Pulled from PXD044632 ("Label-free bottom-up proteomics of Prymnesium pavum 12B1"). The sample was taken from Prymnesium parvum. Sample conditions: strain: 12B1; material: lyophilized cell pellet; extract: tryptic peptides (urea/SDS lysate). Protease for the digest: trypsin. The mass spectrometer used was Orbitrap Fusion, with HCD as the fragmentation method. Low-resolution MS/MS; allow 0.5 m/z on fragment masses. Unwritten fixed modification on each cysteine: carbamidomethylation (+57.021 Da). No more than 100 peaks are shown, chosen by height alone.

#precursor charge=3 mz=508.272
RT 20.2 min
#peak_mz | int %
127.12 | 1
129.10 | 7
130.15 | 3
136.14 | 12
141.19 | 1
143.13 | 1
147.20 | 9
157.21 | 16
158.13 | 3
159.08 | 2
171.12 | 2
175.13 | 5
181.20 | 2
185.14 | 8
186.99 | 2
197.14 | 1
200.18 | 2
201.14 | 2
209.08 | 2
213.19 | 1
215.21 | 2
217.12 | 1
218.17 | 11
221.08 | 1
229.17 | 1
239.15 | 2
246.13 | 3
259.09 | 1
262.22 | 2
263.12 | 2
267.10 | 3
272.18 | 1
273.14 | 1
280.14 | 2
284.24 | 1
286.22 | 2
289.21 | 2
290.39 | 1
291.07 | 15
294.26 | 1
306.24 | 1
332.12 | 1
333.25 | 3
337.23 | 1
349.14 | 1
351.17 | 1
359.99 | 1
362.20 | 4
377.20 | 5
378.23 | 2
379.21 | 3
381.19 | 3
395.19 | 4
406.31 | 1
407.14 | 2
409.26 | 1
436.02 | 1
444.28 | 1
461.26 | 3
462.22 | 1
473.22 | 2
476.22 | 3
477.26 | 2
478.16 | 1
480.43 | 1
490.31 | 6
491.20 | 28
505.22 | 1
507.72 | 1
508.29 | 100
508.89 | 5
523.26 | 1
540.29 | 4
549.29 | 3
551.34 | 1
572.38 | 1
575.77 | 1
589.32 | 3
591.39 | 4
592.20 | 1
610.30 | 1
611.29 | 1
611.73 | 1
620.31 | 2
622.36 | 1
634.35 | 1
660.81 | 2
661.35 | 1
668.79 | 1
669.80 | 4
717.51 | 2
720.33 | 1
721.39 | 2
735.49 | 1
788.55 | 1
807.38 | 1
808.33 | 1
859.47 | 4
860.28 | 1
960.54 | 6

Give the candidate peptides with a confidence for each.
ALVAAHTAAQQQSAR, 0.99

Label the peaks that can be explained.
157.21 a2 or y1-18; 175.13 y1; 185.14 b2; 229.17 y2-17; 246.13 y2; 284.24 b3; 333.25 y3; 337.23 b4-18; 444.28 y4-17; 461.26 y4; 462.22 y4 iso1; 540.29 y10-18^2; 549.29 y10^2; 589.32 y5; 620.31 y12^2; 669.80 y13^2; 735.49 b8; 859.47 y8; 860.28 y8 iso1; 960.54 y9

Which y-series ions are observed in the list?
y1, y2, y3, y4, y5, y8, y9, y10, y12 and y13.

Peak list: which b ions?
b2, b3 and b8.

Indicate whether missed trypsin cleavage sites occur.
No missed cleavages.